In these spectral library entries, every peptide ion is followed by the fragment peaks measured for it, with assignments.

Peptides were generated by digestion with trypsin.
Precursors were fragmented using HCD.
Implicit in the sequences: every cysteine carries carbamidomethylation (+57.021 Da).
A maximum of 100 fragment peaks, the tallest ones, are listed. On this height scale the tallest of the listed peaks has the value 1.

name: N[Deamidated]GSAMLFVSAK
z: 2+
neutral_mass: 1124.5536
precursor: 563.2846
peaks:
- Mz: 101.071
  h: 0.13
- Mz: 104.053
  h: 0.25
  ion: "imm M"
- Mz: 110.072
  h: 0.10
- Mz: 120.081
  h: 0.90
  ion: "imm F"
- Mz: 124.127
  h: 0.07
- Mz: 127.050
  h: 0.19
- Mz: 129.103
  h: 0.42
  ion: "y1-H2O"
- Mz: 130.087
  h: 0.16
  ion: "y1-NH3"
- Mz: 131.081
  h: 0.15
- Mz: 136.076
  h: 0.75
- Mz: 142.806
  h: 0.07
- Mz: 143.118
  h: 0.65
- Mz: 145.061
  h: 0.32
  ion: "a2"
- Mz: 147.113
  h: 0.56
  ion: "y1"
- Mz: 157.133
  h: 0.22
- Mz: 159.076
  h: 0.19
- Mz: 159.090
  h: 0.10
- Mz: 159.113
  h: 0.60
- Mz: 171.113
  h: 0.15
- Mz: 172.072
  h: 0.10
- Mz: 173.056
  h: 0.47
  ion: "b2"
- Mz: 173.129
  h: 0.24
- Mz: 175.091
  h: 0.12
- Mz: 175.119
  h: 0.31
- Mz: 181.095
  h: 0.07
- Mz: 185.165
  h: 0.34
- Mz: 186.125
  h: 0.07
- Mz: 187.108
  h: 0.49
- Mz: 187.144
  h: 0.18
- Mz: 196.071
  h: 0.09
- Mz: 197.128
  h: 0.16
- Mz: 198.088
  h: 0.11
- Mz: 199.181
  h: 0.14
- Mz: 200.140
  h: 0.09
  ion: "y2-H2O"
- Mz: 201.123
  h: 0.31
  ion: "y2-NH3"
- Mz: 203.103
  h: 0.18
- Mz: 207.111
  h: 0.08
- Mz: 213.160
  h: 0.21
- Mz: 214.120
  h: 0.09
- Mz: 215.140
  h: 0.16
- Mz: 216.244
  h: 1.00
- Mz: 216.271
  h: 0.25
- Mz: 217.137
  h: 0.18
- Mz: 218.150
  h: 0.25
  ion: "y2"
- Mz: 225.123
  h: 0.08
- Mz: 228.135
  h: 0.10
- Mz: 231.097
  h: 0.18
- Mz: 232.092
  h: 0.07
  ion: "a3"
- Mz: 233.165
  h: 0.12
- Mz: 235.144
  h: 0.10
- Mz: 242.078
  h: 0.49
  ion: "b3-H2O"
- Mz: 245.133
  h: 0.11
- Mz: 251.150
  h: 0.14
- Mz: 254.150
  h: 0.19
- Mz: 260.088
  h: 0.23
  ion: "b3"
- Mz: 260.196
  h: 0.13
- Mz: 261.159
  h: 0.15
- Mz: 267.108
  h: 0.16
- Mz: 272.174
  h: 0.07
- Mz: 285.121
  h: 0.17
- Mz: 286.177
  h: 0.10
- Mz: 290.116
  h: 0.10
  ion: "int(SAM)"
- Mz: 303.416
  h: 0.25
- Mz: 305.182
  h: 0.65
  ion: "y3"
- Mz: 313.114
  h: 0.36
  ion: "b4-H2O"
- Mz: 316.168
  h: 0.11
  ion: "int(AML)"
- Mz: 326.386
  h: 0.07
- Mz: 331.125
  h: 0.11
  ion: "b4"
- Mz: 367.233
  h: 0.38
- Mz: 386.166
  h: 0.09
- Mz: 392.197
  h: 0.09
- Mz: 398.225
  h: 0.08
  ion: "y7²⁺"
- Mz: 403.228
  h: 0.18
- Mz: 404.250
  h: 0.22
  ion: "y4"
- Mz: 444.144
  h: 0.08
- Mz: 478.265
  h: 0.17
- Mz: 496.276
  h: 0.25
- Mz: 518.259
  h: 0.67
- Mz: 551.320
  h: 0.52
  ion: "y5"
- Mz: 592.642
  h: 0.08
- Mz: 631.340
  h: 0.31
- Mz: 664.405
  h: 0.58
  ion: "y6"
- Mz: 702.363
  h: 0.09
- Mz: 732.390
  h: 0.53
- Mz: 738.362
  h: 0.22
- Mz: 795.445
  h: 0.40
  ion: "y7"
- Mz: 810.404
  h: 0.11
- Mz: 839.408
  h: 0.35
- Mz: 840.400
  h: 0.08
- Mz: 866.485
  h: 0.15
  ion: "y8"
- Mz: 918.482
  h: 0.08
- Mz: 938.479
  h: 0.11
- Mz: 939.477
  h: 0.15
- Mz: 953.485
  h: 0.11
- Mz: 989.513
  h: 0.08
Match confidence: 99%

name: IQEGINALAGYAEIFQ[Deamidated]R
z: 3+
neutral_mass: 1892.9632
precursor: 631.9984
peaks:
- Mz: 101.072
  h: 0.06
  ion: "imm Q"
- Mz: 102.056
  h: 0.19
  ion: "imm E"
- Mz: 104.053
  h: 0.08
- Mz: 110.072
  h: 0.06
- Mz: 120.081
  h: 1.00
  ion: "imm F"
- Mz: 129.066
  h: 0.05
- Mz: 129.103
  h: 0.22
- Mz: 130.086
  h: 0.10
- Mz: 131.118
  h: 0.08
- Mz: 136.065
  h: 0.06
- Mz: 136.076
  h: 0.78
  ion: "imm Y"
- Mz: 143.118
  h: 0.18
- Mz: 147.113
  h: 0.20
- Mz: 155.082
  h: 0.06
- Mz: 157.134
  h: 0.20
- Mz: 159.077
  h: 0.07
- Mz: 159.092
  h: 0.11
- Mz: 163.112
  h: 0.11
- Mz: 169.098
  h: 0.07
- Mz: 169.134
  h: 0.05
- Mz: 171.113
  h: 0.14
- Mz: 173.092
  h: 0.14
- Mz: 173.129
  h: 0.10
- Mz: 175.119
  h: 0.33
  ion: "y1"
- Mz: 183.114
  h: 0.05
- Mz: 183.150
  h: 0.27
- Mz: 185.093
  h: 0.05
- Mz: 185.128
  h: 0.13
- Mz: 185.164
  h: 0.10
- Mz: 187.108
  h: 0.13
- Mz: 193.098
  h: 0.12
- Mz: 197.129
  h: 0.09
- Mz: 199.180
  h: 0.08
- Mz: 200.103
  h: 0.13
- Mz: 200.139
  h: 0.12
- Mz: 201.087
  h: 0.14
- Mz: 201.123
  h: 0.12
- Mz: 204.134
  h: 0.06
- Mz: 211.144
  h: 0.18
- Mz: 213.160
  h: 0.08
- Mz: 215.139
  h: 0.14
- Mz: 221.092
  h: 0.06
- Mz: 226.121
  h: 0.06
  ion: "y3²⁺"
- Mz: 227.175
  h: 0.08
- Mz: 228.135
  h: 0.30
- Mz: 229.118
  h: 0.06
- Mz: 233.165
  h: 0.09
- Mz: 235.108
  h: 0.07
- Mz: 242.150
  h: 0.14
  ion: "b2"
- Mz: 243.133
  h: 0.07
- Mz: 249.124
  h: 0.07
- Mz: 258.108
  h: 0.05
- Mz: 261.159
  h: 0.08
- Mz: 271.149
  h: 0.05
- Mz: 275.207
  h: 0.05
- Mz: 277.119
  h: 0.08
- Mz: 292.128
  h: 0.07
  ion: "int(AGY)"
- Mz: 299.173
  h: 0.05
  ion: "int(INA)"
- Mz: 303.427
  h: 0.14
- Mz: 304.162
  h: 0.07
  ion: "y2"
- Mz: 313.186
  h: 0.06
  ion: "int(ALAG)"
- Mz: 313.223
  h: 0.14
- Mz: 320.124
  h: 0.06
- Mz: 324.229
  h: 0.07
- Mz: 341.220
  h: 0.08
- Mz: 351.202
  h: 0.09
- Mz: 355.163
  h: 0.06
- Mz: 363.696
  h: 0.07
- Mz: 428.214
  h: 0.07
  ion: "b4"
- Mz: 451.231
  h: 0.12
  ion: "y3"
- Mz: 468.215
  h: 0.05
- Mz: 541.297
  h: 0.05
  ion: "b5"
- Mz: 564.313
  h: 0.17
  ion: "y4"
- Mz: 572.278
  h: 0.11
- Mz: 595.279
  h: 0.06
- Mz: 608.341
  h: 0.05
- Mz: 628.348
  h: 0.13
- Mz: 655.339
  h: 0.10
  ion: "b6"
- Mz: 666.315
  h: 0.05
- Mz: 693.361
  h: 0.19
  ion: "y5"
- Mz: 708.364
  h: 0.06
  ion: "b7-H2O"
- Mz: 709.356
  h: 0.06
  ion: "b7-NH3"
- Mz: 720.204
  h: 0.06
- Mz: 720.388
  h: 0.08
- Mz: 726.380
  h: 0.21
  ion: "b7"
- Mz: 753.339
  h: 0.19
- Mz: 755.407
  h: 0.12
- Mz: 764.398
  h: 0.26
  ion: "y6"
- Mz: 828.506
  h: 0.09
- Mz: 829.499
  h: 0.10
- Mz: 866.427
  h: 0.10
- Mz: 868.487
  h: 0.14
- Mz: 869.476
  h: 0.05
- Mz: 916.507
  h: 0.06
- Mz: 927.460
  h: 0.12
  ion: "y7"
- Mz: 984.479
  h: 0.35
  ion: "y8"
- Mz: 987.483
  h: 0.05
- Mz: 995.467
  h: 0.05
- Mz: 1049.520
  h: 0.06
- Mz: 1055.512
  h: 0.30
  ion: "y9"
Match confidence: 99%